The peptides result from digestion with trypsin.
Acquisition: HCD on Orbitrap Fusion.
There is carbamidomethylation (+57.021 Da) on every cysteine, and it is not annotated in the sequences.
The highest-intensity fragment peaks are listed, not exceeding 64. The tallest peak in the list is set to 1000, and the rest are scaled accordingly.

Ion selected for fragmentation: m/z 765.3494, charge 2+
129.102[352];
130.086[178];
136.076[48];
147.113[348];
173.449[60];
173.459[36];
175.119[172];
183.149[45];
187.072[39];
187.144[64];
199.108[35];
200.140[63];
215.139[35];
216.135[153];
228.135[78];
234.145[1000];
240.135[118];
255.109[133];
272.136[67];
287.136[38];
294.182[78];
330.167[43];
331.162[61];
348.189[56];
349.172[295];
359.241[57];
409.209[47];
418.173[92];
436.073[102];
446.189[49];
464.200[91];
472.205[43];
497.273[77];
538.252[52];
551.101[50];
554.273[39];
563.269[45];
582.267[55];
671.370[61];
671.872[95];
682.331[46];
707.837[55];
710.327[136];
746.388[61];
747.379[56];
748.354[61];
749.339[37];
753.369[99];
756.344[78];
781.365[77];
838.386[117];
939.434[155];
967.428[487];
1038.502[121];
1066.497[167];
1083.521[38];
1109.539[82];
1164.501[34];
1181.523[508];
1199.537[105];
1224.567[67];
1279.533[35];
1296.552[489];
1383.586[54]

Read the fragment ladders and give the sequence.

Neutral mass 1528.684 Da (precursor m/z 765.3494, 2+).

With water plus a proton (19.018) as the starting point, the y ladder from the C-terminus reads:
y1 147.113: +128.095 = K
y2 234.145: +87.032 = S
y3 349.172: +115.027 = possibly D
y4 464.200: +115.028 = D
y5 563.269: +99.069 = V
y ion 749.339: +186.070 = a gap, perhaps W, or A + D, or E + G
What remains between the final y ion and the whole peptide (MH+)? 780.35 = unidentified residues

The b series is read from the N-terminus and starts from a proton (1.007):
b2 272.136: +271.129 = a gap, perhaps D + R
b4 582.267: +310.131 = a gap, perhaps F + Y
b5 710.327: +128.060 = Q
b6 781.365: +71.038 = A
b7 838.386: +57.021 = G
b8 967.428: +129.042 = E
b9 1066.497: +99.069 = V
b10 1181.523: +115.026 = D
b11 1296.552: +115.029 = possibly D
b12 1383.586: +87.034 = S
Delta (MH+ - H2O - last b): 128.09 = K

What the steps support is [271.129 Da][310.131 Da]QAGEVD[115.029 Da]SK; they leave the rest open.

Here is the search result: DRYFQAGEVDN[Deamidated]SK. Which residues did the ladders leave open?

271.129 Da is DR, whose residues add up to 271.128.
310.131 Da is YF, whose residues add up to 310.132.
115.029 Da is N[Deamidated], whose residues add up to 115.027.
The whole peptide comes to 1528.679 Da, against 1528.684 measured.

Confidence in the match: almost certain, 99%
Peak labels:
y1: 147.113
y2: 234.145
y3: 349.172
y4: 464.200
y5: 563.269
y7: 749.339
y12^2: 707.837
b2: 272.136
b4: 582.267
b5: 710.327
b6: 781.365
b7: 838.386
b8: 967.428
b9: 1066.497
b10: 1181.523
b11: 1296.552
b12: 1383.586
y1-H2O: 129.102
y1-NH3: 130.086
y2-H2O: 216.135
y3-H2O: 331.162
y4-H2O: 446.189
b2-NH3: 255.109
b3-NH3: 418.173
b10-NH3: 1164.501
b11-NH3: 1279.533
a4: 554.273
a5: 682.331
a6: 753.369
a8: 939.434
a9: 1038.502
prec-H2O^2: 756.344
internal-GE: 187.072
imm. Y: 136.076